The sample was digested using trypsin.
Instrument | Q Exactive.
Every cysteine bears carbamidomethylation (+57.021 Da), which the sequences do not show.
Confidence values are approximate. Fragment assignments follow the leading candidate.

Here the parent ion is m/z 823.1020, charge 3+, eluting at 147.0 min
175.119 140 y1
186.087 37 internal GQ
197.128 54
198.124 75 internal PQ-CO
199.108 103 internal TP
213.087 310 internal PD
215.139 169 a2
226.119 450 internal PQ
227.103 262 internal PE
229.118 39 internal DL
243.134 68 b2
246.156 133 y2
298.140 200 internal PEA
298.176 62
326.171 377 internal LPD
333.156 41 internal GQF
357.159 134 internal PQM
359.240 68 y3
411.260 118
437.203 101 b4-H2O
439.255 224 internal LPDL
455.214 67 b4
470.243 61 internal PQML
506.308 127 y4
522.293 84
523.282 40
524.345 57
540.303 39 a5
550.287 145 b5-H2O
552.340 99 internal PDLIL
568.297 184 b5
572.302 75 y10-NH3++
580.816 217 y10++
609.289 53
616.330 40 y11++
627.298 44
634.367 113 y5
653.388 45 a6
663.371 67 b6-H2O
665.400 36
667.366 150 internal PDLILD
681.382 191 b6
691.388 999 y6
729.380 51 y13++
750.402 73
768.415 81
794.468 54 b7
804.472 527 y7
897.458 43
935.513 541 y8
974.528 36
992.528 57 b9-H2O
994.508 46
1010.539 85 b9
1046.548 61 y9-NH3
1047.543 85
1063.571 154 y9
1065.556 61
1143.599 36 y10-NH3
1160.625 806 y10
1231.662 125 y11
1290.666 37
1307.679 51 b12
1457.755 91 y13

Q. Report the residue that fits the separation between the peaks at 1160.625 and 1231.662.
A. The gap is 71.037, which matches alanine (A), residue mass 71.037.

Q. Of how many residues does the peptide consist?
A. 22 amino acid residues.

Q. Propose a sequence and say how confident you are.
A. ELPDLILDTPEAPQMLGQFIAR
Confidence: 99%

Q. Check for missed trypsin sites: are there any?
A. No missed sites.